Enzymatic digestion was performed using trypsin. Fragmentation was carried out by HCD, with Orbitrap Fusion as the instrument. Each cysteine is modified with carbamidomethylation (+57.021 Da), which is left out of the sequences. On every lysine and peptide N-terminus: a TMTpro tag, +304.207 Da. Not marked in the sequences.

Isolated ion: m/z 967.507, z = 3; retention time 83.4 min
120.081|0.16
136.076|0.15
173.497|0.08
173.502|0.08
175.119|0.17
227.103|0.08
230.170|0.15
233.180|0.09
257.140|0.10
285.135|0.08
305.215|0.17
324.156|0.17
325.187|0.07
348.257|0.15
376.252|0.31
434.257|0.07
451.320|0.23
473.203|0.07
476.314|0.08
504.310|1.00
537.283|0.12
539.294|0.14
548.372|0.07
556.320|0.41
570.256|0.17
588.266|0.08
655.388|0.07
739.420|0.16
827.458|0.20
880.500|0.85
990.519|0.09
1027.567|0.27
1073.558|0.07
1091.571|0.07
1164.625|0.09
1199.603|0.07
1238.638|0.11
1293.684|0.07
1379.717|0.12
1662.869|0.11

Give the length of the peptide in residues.
25 residues long.

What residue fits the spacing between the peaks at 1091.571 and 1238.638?
Delta = 147.067; match: phenylalanine (F) (residue mass 147.068).

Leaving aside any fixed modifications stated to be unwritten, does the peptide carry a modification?
No modification to report.

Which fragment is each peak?
175.119  y1
556.320  y6
655.388  y7
880.500  y9
1027.567  y10
1164.625  y11
1379.717  y14
1662.869  y17
376.252  b1
504.310  b2
827.458  b5
990.519  b6
1091.571  b7
1238.638  b8
539.294  y6-17
1073.558  b7-18
348.257  a1
476.314  a2
227.103  int(PE)
257.140  int(HF-28)
285.135  int(HF)
324.156  int(PPE)
325.187  int(PQV)
588.266  int(PPEYT)
120.081  imm. F
136.076  imm. Y
305.215  cleaved tag

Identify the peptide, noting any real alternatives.
AQPPEYTFPSVSGAHFPQVPGGAVR
Est. probability: 99%

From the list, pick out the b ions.
b1, b2, b5, b6, b7 and b8.